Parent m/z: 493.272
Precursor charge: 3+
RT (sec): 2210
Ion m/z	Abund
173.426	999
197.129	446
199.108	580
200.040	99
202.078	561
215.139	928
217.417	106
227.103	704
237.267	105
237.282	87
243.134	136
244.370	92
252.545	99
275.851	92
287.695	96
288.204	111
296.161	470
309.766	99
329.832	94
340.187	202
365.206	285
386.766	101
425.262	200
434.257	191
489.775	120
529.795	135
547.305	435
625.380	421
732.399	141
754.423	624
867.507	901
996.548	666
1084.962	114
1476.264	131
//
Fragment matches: 215.139 = a2 | 867.507 = y7 | 227.103 = PE internal | 996.548 = y8 | 754.423 = y6 | 199.108 = PE-CO internal | 296.161 = b3-H2O | 547.305 = y9 2+ | 625.380 = y5 | 340.187 = PEL internal | 425.262 = y3 | 434.257 = y7 2+ | 243.134 = b2 | 489.775 = y8-H2O 2+ | 288.204 = y2
Top candidate: EIAAPELESLHLR
Probability: 0.99
Formula: C65H108N18O21
Bonds covered: 8 of 12
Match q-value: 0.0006
Protein: Titin (LOC106582275, A0A1S3NZ45)
Location: 1247-1259
Species: Salmo salar
Residues whose order the peaks leave open: E1-I2, S9-L10, L12-R13

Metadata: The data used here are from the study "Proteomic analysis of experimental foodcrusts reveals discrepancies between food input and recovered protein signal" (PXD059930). Salmon, beef fat and beetroot were mixed in 20% steps (21 mixtures), cooked repeatedly in ceramic vessels and the charred foodcrust was sampled after the 1st, 5th and 9th cooking and after 52 days of burial. Proteomics tested how well the recovered proteins reflect the food input. This deposit holds a few food reference runs and a foodcrust run. Digestion: trypsin. The peptide ions were fragmented by HCD; the mass spectrometer was Orbitrap Fusion.